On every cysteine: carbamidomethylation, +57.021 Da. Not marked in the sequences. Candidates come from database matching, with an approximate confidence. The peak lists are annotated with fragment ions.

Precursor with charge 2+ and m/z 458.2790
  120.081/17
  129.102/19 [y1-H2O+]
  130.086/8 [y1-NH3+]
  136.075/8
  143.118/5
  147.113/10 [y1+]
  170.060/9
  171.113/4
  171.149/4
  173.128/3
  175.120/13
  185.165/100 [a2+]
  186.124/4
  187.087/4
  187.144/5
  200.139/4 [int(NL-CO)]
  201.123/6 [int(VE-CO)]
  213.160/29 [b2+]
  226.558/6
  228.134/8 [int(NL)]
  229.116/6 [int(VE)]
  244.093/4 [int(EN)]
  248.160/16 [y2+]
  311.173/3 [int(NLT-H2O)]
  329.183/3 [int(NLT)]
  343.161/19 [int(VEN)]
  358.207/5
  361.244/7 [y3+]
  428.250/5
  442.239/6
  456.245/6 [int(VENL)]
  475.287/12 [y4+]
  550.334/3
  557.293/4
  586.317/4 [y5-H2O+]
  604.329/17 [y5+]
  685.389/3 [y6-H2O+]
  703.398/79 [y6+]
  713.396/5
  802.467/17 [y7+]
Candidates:
  LVVENLTK 0.99
Modified residues: none
Molecular formula: C41H74N10O13
Error: -0.3 ppm
Intensity explained: 77%
Backbone bonds with an ion: 7 of 7
Measured neutral mass: 914.543 Da

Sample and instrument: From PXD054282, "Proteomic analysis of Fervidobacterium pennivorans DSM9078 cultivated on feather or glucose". The sample material stems from Fervidobacterium pennivorans DSM 9078. Conditions of this sample: strain: DSM 9078; genome: CP003260. Proteins were digested with trypsin. Which instrument? Orbitrap Exploris 480.